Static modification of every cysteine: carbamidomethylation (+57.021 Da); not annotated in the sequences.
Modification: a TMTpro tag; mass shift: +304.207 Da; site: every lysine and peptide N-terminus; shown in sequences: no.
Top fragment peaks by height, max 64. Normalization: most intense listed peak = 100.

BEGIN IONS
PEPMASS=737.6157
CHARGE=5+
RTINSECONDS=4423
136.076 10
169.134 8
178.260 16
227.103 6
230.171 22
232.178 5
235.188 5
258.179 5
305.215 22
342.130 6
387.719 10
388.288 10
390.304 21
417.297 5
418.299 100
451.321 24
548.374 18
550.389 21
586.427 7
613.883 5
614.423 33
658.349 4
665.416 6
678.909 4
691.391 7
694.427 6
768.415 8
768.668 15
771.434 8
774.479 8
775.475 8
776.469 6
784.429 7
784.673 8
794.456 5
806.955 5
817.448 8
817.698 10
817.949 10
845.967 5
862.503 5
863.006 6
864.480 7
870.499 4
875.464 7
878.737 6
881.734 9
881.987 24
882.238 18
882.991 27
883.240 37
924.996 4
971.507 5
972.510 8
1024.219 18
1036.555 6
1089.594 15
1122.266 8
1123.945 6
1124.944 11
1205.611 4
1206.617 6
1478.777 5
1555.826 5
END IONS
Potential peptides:
1. IPVPEDKYTALVDQEEKEDVK, carrying a sodium ion in place of a proton (+21.982 Da) at an undetermined site - probable, 90%
Source protein: ATP synthase peripheral stalk subunit d, mitochondrial (Atp5pd, Q9DCX2)
Protein's organism: Mus musculus
Measured neutral mass: 3683.042 Da
Assigned peaks:
418.299 → b1
614.423 → b3
451.321 → y1
305.215 → cleaved tag
390.304 → a1
550.389 → y2
1024.219 → y18+++
1089.594 → y20+++
136.076 → immonium Y
691.391 → internal-EEK
875.464 → y9++
586.427 → a3
342.130 → internal-PED
694.427 → b7++
665.416 → y3
806.955 → y8++
613.883 → y5++
1478.777 → y17-NH3++
794.456 → y4
924.996 → y10++

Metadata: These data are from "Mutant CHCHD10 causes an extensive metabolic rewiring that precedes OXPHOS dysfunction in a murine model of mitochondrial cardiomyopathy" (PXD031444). The biological material was derived from Mus musculus. Digestion: trypsin. Measured on Orbitrap Fusion Lumos (HCD).